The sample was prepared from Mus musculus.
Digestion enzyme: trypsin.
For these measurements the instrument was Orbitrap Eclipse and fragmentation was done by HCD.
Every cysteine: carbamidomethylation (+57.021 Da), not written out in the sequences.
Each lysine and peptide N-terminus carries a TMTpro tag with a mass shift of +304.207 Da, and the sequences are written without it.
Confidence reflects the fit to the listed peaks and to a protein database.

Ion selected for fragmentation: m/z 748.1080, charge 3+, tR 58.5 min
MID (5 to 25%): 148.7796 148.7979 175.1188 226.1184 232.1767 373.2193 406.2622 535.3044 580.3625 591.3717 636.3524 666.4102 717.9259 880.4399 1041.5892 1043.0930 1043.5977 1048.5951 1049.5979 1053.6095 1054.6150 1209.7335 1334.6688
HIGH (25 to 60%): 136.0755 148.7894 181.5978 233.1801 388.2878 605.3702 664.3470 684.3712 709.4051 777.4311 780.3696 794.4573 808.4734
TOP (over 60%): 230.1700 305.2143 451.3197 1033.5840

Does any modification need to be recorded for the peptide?
Modifications to report: none.

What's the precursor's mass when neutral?
In daltons, 2241.302, from (m/z − 1.00728) × 3.

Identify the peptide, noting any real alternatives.
TEELKPQVEEK, probability 0.99

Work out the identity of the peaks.
451.3197 (y1), 580.3625 (y2), 709.4051 (y3), 808.4734 (y4), 1033.5840 (y6), 406.2622 (b1), 535.3044 (b2), 664.3470 (b3), 777.4311 (b4), 1209.7335 (b5), 605.3702 (b5++), 717.9259 (b7++), 636.3524 (a3), 305.2143 (intact tag)

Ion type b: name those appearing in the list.
b1, b2, b3, b4, b5 and b7.

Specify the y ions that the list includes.
y1, y2, y3, y4 and y6.

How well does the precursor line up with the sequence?
A theoretical m/z of 748.1085 puts the error at -0.7 ppm.